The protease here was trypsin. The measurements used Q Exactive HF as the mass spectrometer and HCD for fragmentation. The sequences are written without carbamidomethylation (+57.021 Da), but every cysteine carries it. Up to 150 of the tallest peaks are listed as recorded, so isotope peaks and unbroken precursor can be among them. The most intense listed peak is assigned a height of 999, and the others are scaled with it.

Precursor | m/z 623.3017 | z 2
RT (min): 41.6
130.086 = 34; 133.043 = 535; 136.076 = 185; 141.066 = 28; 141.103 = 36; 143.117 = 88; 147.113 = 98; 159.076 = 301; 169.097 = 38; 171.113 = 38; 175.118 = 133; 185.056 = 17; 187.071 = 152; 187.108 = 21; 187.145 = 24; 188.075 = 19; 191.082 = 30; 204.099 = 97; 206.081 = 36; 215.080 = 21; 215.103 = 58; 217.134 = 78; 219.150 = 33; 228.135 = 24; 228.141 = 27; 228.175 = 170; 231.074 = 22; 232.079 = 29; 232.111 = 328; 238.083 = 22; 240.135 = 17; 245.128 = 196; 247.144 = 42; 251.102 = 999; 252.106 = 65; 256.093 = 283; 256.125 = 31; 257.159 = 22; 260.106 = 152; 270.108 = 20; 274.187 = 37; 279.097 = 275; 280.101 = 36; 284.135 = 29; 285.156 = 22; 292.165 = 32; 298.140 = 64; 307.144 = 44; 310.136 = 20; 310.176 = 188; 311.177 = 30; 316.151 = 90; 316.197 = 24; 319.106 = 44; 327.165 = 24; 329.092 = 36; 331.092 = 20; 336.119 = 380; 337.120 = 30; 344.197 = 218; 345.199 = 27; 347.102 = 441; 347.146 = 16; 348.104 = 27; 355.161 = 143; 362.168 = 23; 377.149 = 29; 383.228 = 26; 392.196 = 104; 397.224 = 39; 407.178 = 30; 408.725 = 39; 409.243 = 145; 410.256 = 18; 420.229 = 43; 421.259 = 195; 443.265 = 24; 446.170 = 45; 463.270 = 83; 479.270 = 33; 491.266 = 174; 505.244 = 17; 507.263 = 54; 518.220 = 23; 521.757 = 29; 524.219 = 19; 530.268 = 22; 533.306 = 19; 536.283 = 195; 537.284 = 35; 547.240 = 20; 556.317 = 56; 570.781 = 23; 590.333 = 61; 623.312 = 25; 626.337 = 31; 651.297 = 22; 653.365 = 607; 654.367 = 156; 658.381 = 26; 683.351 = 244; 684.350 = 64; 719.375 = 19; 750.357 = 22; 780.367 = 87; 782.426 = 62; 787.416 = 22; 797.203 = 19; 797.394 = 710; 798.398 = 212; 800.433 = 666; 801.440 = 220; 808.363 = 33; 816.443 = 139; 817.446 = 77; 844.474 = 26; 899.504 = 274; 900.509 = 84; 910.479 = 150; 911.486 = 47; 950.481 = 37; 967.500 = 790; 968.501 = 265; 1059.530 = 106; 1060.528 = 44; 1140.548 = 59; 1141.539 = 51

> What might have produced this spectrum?
DACVFPFVYK (very high, 99%)

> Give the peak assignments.
m/z 130.086: y_1-NH3
m/z 133.043: Imm-C(cam)
m/z 136.076: Imm-Y
m/z 147.113: y_1
m/z 159.076: a_2
m/z 187.071: b_2
m/z 188.075: b_2 iso1
m/z 292.165: y_2-H2O
m/z 310.176: y_2
m/z 311.177: y_2 iso1
m/z 319.106: a_3
m/z 329.092: b_3-H2O
m/z 344.197: int VFP
m/z 345.199: int VFP iso1
m/z 347.102: b_3
m/z 348.104: b_3 iso1
m/z 392.196: int FPF
m/z 409.243: y_3
m/z 446.170: b_4
m/z 491.266: int VFPF
m/z 507.263: int PFVY
m/z 521.757: y_8-NH3++
m/z 530.268: y_8++
m/z 556.317: y_4
m/z 653.365: y_5
m/z 654.367: y_5 iso1
m/z 800.433: y_6
m/z 801.440: y_6 iso1
m/z 899.504: y_7
m/z 900.509: y_7 iso1
m/z 1059.530: y_8
m/z 1060.528: y_8 iso1

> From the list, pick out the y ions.
y1, y2, y3, y4, y5, y6, y7 and y8.